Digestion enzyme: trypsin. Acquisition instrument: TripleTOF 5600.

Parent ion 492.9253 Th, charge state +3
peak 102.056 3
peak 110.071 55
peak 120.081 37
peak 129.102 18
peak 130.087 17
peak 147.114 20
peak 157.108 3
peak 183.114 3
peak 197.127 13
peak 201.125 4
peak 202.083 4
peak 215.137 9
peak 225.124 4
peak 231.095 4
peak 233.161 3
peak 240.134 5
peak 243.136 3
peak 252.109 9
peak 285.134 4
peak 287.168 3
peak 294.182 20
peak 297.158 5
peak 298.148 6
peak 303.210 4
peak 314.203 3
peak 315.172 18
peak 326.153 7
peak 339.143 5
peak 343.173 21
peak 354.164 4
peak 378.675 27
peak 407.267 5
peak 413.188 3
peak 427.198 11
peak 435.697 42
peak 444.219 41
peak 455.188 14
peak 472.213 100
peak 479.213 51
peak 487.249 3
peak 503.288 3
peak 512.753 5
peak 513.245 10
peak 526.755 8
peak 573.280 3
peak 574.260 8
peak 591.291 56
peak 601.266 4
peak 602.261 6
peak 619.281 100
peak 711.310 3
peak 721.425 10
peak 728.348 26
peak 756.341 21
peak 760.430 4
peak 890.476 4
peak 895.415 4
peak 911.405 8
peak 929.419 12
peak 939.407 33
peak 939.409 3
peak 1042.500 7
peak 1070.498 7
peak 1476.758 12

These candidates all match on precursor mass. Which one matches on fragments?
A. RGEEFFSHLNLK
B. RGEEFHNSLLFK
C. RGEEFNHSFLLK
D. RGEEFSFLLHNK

B, that is, RGEEFHNSLLFK. Number of matched b and y ions: 6 for A, 12 for B, 7 for C and 6 for D.

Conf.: 99%
Matched peaks:
mz,ion
147.114,y1
294.182,y2
407.267,y3
721.425,y6
343.173,b3
472.213,b4
619.281,b5
756.341,b6
378.675,b6²⁺
435.697,b7²⁺
479.213,b8²⁺
1070.498,b9
129.102,y1-H2O
130.087,y1-NH3
455.188,b4-NH3
602.261,b5-NH3
939.407,b8-H2O
526.755,b9-H2O²⁺
444.219,a4
591.291,a5
728.348,a6
487.249,p-NH3³⁺
1476.758,p
183.114,internal SL-H2O
201.125,internal SL
202.083,internal NS
252.109,internal HN
285.134,internal FH
339.143,internal HNS
102.056,imm E
110.071,imm H
120.081,imm F